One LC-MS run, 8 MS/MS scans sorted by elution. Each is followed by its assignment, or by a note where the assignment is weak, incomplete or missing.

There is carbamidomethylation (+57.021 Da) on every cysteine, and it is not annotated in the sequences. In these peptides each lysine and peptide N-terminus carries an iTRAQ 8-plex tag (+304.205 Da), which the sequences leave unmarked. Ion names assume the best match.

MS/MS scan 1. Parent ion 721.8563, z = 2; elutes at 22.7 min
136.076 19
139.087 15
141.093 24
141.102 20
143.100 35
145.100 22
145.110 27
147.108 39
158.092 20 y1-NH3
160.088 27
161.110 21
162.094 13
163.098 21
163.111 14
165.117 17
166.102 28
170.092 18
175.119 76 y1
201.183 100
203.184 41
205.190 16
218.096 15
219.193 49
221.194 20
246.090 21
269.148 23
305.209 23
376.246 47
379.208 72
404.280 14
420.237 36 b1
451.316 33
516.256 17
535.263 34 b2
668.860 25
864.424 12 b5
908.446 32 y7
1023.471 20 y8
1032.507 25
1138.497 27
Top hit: DDLSQ(+0.98)FQER
Assignment confidence: very likely, 90%
Mods: deamidation on Q5 | Order not fixed by the main ion series: L3-Q5, F6-E8

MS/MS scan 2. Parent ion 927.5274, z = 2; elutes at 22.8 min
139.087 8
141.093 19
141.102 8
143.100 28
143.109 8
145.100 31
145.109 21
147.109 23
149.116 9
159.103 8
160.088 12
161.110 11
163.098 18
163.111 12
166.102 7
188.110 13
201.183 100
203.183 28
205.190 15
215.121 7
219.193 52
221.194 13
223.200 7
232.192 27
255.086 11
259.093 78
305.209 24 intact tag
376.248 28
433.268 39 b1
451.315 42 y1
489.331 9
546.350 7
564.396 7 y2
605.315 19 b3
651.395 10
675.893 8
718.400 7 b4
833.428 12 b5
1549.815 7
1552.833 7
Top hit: QGDLN(+0.98)GGTQILK picked at isotope +1
Assignment confidence: likely, 80%
Lower-ranked matches: QGDLN(+0.98)GGTQ(+0.98)ILK (long shot, 5%)

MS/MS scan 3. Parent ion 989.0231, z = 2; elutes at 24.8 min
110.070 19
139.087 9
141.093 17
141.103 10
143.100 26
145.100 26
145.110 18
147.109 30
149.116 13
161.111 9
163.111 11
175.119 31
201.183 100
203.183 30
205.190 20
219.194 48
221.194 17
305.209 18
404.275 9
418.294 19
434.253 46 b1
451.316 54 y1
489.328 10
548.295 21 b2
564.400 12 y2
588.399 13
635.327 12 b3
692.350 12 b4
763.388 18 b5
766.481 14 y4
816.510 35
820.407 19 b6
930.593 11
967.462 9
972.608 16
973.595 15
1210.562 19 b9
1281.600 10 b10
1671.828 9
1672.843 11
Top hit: ENSGAGFQDAMLK picked at isotope +1
Assignment confidence: near certain, 99%
Mods: only the fixed ones | Order not fixed by the main ion series: F7-D9

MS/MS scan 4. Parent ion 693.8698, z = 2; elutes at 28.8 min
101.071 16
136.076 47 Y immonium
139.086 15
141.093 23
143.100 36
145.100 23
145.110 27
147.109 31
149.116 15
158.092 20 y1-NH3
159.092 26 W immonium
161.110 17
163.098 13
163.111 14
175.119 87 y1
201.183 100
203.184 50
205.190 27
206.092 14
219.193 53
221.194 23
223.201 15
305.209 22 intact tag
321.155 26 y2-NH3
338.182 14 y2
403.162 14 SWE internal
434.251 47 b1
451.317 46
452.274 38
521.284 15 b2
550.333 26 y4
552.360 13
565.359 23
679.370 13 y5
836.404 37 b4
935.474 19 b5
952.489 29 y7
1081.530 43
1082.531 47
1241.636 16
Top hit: ESWEVIYR picked at isotope +1
Assignment confidence: near certain, 99%
Mods: only the fixed ones | Order not fixed by the main ion series: none

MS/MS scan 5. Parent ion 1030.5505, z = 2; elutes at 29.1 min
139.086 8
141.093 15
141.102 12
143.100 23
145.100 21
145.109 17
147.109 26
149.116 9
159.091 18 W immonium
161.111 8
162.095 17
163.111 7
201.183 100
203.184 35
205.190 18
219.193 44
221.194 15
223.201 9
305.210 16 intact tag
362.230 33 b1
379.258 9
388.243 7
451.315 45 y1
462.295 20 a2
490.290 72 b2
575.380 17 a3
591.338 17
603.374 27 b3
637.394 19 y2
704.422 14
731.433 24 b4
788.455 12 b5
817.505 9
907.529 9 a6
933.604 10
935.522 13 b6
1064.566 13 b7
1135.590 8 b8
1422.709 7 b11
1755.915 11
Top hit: GQIQGFEASAEWK picked at isotope +1
Assignment confidence: near certain, 99%
Mods: only the fixed ones | Order not fixed by the main ion series: S9-E11

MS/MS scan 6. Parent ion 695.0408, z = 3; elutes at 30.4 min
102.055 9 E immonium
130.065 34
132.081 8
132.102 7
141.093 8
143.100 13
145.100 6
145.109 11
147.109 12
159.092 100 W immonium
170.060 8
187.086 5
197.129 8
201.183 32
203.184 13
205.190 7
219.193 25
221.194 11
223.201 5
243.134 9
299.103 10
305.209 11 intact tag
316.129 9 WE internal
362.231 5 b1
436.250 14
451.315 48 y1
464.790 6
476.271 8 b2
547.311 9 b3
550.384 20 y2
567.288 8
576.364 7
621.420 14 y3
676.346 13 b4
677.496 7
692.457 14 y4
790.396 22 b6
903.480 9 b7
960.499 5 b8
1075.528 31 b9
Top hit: GNAEGGLGDWEAAVK picked at isotope +1
Assignment confidence: near certain, 99%
Mods: only the fixed ones | Order not fixed by the main ion series: W10-E11

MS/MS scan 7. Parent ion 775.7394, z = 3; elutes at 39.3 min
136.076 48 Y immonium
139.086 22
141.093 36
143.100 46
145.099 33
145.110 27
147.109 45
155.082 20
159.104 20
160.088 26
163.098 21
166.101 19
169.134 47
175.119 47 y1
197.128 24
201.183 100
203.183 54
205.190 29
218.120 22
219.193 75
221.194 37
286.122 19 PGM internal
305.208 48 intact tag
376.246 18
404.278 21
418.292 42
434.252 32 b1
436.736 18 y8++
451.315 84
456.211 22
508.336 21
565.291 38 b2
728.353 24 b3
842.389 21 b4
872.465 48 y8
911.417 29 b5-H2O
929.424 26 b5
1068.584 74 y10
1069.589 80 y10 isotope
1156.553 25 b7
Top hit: EMYNSLNVPVPGMVEAIR picked at isotope +2
Assignment confidence: near certain, 99%
Mods: only the fixed ones | Order not fixed by the main ion series: L6-N7, P9-V10, P11-I17

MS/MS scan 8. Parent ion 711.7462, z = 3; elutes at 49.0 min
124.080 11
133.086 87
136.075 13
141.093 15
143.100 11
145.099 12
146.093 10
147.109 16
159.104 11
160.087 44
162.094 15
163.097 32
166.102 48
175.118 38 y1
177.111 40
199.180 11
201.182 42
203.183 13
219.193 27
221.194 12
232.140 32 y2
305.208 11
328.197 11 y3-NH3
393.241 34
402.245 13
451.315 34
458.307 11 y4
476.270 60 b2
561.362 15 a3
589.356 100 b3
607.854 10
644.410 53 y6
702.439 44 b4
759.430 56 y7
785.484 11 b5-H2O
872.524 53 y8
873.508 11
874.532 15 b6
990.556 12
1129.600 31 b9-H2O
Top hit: GNILTADGTLIDSVILGR picked at isotope +1
Assignment confidence: near certain, 99%
Mods: only the fixed ones | Order not fixed by the main ion series: G1-N2, T5-A6, D7-L10, S13-V14

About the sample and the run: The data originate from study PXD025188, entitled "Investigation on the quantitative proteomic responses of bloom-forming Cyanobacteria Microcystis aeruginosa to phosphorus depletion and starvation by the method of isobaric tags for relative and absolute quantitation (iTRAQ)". Species of origin: Microcystis aeruginosa. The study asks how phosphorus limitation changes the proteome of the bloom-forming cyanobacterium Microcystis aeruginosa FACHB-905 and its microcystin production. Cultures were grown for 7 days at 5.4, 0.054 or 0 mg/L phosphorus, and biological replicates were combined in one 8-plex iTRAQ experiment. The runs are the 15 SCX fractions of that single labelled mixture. Sample conditions: strain: FACHB-905; material: cells; medium: BG-11 with varied phosphorus; time: 7 days; mixed conditions: phosphorus 5.4 mg/L (2 replicates), 0.054 mg/L (3 replicates), 0 mg/L (3 replicates); fraction: SCX fraction 6. The digestion used trypsin. Fragmentation: HCD; instrument: Q Exactive HF.